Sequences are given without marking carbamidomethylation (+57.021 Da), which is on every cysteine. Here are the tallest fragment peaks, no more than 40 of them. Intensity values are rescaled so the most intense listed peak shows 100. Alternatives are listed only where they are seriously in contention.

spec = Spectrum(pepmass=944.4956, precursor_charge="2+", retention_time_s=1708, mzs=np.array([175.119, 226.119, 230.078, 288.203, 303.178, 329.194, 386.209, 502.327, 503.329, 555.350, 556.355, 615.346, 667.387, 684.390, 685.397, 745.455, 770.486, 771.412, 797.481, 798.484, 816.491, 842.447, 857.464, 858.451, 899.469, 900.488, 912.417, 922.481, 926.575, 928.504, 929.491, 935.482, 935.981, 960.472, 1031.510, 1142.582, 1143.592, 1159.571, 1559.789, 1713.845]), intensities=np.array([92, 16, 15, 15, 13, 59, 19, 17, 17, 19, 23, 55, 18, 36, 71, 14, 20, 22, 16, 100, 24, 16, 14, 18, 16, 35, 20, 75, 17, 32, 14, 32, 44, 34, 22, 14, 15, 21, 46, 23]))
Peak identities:
| m/z | ion |
|---|---|
| 175.119 | y1 |
| 960.472 | y9 |
| 1031.510 | y10 |
| 1159.571 | y11 |
| 1559.789 | y15 |
| 858.451 | y16^2 |
| 329.194 | b3 |
| 857.464 | b8 |
| 928.504 | b9 |
| 1713.845 | b17 |
| 386.209 | y3-17 |
| 935.482 | precursor-18^2 |
| 935.981 | precursor-17^2 |
| 226.119 | int(APG) |
Best hit: TARPFGVQAPGSTSQVER
Conf.: strong, 90%
Next best: nothing close
PTMs: none
Chemical formula: C80H130N26O27
Calculated mass: 1886.9599 Da
Precursor error: +8.9 ppm
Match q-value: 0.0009
Precursor neutral mass: 1886.977 Da
Order not fixed by the main ion series: T1-A2, P4-V7, P10-E17

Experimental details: Oven-cooked meat, solvent rinses, ammonium bicarbonate extraction, SDC in-solution trypsin digestion with DTT/IAA, ZipTip C18 desalting; nano-UHPLC C18 35-min gradient, Q Exactive Plus positive mode Top10 DDA. Experimental condition: extract: ammonium bicarbonate protein extract, tryptic digest. The sample was digested using trypsin. Peptides were fragmented with HCD.